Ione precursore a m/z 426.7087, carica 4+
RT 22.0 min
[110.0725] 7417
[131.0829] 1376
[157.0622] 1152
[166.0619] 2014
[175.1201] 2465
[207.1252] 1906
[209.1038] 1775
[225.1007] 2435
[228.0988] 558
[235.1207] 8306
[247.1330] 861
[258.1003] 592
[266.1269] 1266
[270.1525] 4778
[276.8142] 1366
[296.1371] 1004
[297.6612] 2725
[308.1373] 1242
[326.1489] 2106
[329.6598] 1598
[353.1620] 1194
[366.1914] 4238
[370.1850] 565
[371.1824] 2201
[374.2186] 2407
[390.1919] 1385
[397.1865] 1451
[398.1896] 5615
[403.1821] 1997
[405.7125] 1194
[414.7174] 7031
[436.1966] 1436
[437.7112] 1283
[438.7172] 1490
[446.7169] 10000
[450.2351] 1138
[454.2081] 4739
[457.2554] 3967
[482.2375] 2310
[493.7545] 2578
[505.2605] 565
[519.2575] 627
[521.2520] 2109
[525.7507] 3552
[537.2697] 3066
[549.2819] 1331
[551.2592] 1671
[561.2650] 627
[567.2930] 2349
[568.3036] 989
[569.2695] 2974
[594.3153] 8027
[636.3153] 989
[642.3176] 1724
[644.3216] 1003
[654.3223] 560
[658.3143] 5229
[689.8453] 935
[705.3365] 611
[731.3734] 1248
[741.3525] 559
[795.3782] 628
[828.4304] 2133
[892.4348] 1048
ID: TSHAGLSSAPHHM(+15.99)AQR
Match probability: 99%
Modified residues: oxidation on M13
Precursor error: +5.8 ppm
Cleavages seen: 12 of 15
Source protein: Ankyrin repeat domain-containing protein 55 (ANKRD55, Q3KP44)
Location: 454-469
Protein's organism: Homo sapiens
Neutral mass: 1702.806 Da
Identified fragments:
[110.0725] 7417 imm H
[131.0829] 1376 unassigned
[157.0622] 1152 unassigned
[166.0619] 2014 unassigned
[175.1201] 2465 y1
[207.1252] 1906 internal PH-CO
[209.1038] 1775 internal HA
[225.1007] 2435 internal SH
[228.0988] 558 unassigned
[235.1207] 8306 internal PH
[247.1330] 861 unassigned
[258.1003] 592 unassigned
[266.1269] 1266 internal HAG
[270.1525] 4778 unassigned
[276.8142] 1366 unassigned
[296.1371] 1004 internal SHA
[297.6612] 2725 y5-CH4SO²⁺
[308.1373] 1242 b3-H2O
[326.1489] 2106 b3
[329.6598] 1598 y5²⁺
[353.1620] 1194 internal SHAG
[366.1914] 4238 y6-CH4SO²⁺
[370.1850] 565 unassigned
[371.1824] 2201 b8²⁺
[374.2186] 2407 y3
[390.1919] 1385 unassigned
[397.1865] 1451 b4
[398.1896] 5615 y6²⁺
[403.1821] 1997 unassigned
[405.7125] 1194 unassigned
[414.7174] 7031 y7-CH4SO²⁺
[436.1966] 1436 b5-H2O
[437.7112] 1283 unassigned
[438.7172] 1490 unassigned
[446.7169] 10000 y7²⁺
[450.2351] 1138 y8-CH4SO²⁺
[454.2081] 4739 b5
[457.2554] 3967 y4-CH4SO
[482.2375] 2310 y8²⁺
[493.7545] 2578 y9-CH4SO²⁺
[505.2605] 565 unassigned
[519.2575] 627 unassigned
[521.2520] 2109 y4
[525.7507] 3552 y9²⁺
[537.2697] 3066 y10-CH4SO²⁺
[549.2819] 1331 b6-H2O
[551.2592] 1671 unassigned
[561.2650] 627 unassigned
[567.2930] 2349 b6
[568.3036] 989 unassigned
[569.2695] 2974 y10²⁺
[594.3153] 8027 y5-CH4SO
[636.3153] 989 b7-H2O
[642.3176] 1724 unassigned
[644.3216] 1003 unassigned
[654.3223] 560 b7
[658.3143] 5229 y5
[689.8453] 935 y13²⁺
[705.3365] 611 unassigned
[731.3734] 1248 y6-CH4SO
[741.3525] 559 b8
[795.3782] 628 y6
[828.4304] 2133 y7-CH4SO
[892.4348] 1048 y7

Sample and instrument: The analysed material came from Homo sapiens. Which fragmentation method? HCD.